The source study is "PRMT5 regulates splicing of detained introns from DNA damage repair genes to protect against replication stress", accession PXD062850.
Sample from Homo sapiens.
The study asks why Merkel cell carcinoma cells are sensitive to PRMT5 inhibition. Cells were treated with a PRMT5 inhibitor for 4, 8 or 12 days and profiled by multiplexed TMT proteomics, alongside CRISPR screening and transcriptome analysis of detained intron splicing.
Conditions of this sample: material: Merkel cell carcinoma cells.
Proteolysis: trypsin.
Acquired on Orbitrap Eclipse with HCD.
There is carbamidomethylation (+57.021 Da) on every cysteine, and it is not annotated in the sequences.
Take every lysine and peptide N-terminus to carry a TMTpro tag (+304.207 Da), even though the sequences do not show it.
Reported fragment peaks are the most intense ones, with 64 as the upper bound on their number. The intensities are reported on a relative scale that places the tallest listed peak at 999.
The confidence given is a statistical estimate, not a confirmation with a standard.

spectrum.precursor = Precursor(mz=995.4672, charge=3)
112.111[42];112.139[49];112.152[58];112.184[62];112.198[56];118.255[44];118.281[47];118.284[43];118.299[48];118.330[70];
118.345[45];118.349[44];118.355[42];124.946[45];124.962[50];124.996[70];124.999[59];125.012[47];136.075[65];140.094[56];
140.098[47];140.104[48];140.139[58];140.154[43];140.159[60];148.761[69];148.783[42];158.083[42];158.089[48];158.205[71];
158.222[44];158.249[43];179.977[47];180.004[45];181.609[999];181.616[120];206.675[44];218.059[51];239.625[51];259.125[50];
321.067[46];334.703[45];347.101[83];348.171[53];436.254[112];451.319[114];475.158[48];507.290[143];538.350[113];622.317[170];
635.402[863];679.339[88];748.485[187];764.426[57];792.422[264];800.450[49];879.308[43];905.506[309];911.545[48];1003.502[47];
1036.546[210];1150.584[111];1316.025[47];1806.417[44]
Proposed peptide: MAN(deam)GLIMNCCEQCGEYLPSK
Estimated confidence: 99%
Other contenders: none in contention
Modifications: deamidation on N3; Backbone bonds with an ion: 13 of 19; Protein: Zinc finger MYM-type protein 2 (ZMYM2, Q9UBW7); Protein positions: 458-477; Protein's organism: Homo sapiens; Measured neutral mass: 2983.380 Da; Order not shown by the fragments: C9-E15
Annotated peaks:
451.32,y1 +K
538.35,y2 +S
635.40,y3 +P
748.49,y4 +L
911.55,y5 +Y
436.25,b1 +M
507.29,b2 +A
622.32,b3 +N(deam)
679.34,b4 +G
792.42,b5 +L
905.51,b6 +I
1036.55,b7 +M
1150.58,b8 +N
764.43,a5
218.06,internal CG
321.07,internal CC
347.10,internal CGE
475.16,internal EQCG
136.08,immonium Y